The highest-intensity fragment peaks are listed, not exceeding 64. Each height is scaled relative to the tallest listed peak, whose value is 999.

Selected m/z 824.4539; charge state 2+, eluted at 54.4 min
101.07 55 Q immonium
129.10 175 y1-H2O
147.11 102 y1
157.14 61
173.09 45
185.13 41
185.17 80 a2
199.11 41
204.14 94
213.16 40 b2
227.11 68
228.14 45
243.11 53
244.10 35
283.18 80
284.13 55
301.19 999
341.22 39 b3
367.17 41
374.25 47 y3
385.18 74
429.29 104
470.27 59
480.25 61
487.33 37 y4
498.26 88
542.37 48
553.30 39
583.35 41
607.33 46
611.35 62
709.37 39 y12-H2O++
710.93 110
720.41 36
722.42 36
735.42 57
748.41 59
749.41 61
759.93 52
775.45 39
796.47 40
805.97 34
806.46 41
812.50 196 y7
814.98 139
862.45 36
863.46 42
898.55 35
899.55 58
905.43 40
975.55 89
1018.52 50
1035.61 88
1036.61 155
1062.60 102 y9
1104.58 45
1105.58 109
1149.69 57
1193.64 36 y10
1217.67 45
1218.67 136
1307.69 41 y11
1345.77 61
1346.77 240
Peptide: LVQNMSYPIDINLK, 99%
Modifications: none | Theoretical neutral mass: 1646.8702 Da | Precursor error: +14.0 ppm | Share of listed intensity explained: 19% | Protein match: ATP-binding protein (KIJ12_01820, A0A9Q3XSH8) | Observed mass: 1646.893 Da

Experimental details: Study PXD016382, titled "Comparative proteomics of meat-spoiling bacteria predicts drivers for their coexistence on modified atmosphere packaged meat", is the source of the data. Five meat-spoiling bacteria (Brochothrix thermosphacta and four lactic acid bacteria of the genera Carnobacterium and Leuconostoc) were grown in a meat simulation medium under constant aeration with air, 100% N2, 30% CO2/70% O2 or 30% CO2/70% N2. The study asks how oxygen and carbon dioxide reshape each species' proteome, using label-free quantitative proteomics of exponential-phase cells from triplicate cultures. The proteins were cleaved with trypsin. Fragment spectra were generated by HCD and measured on Q Exactive HF-X.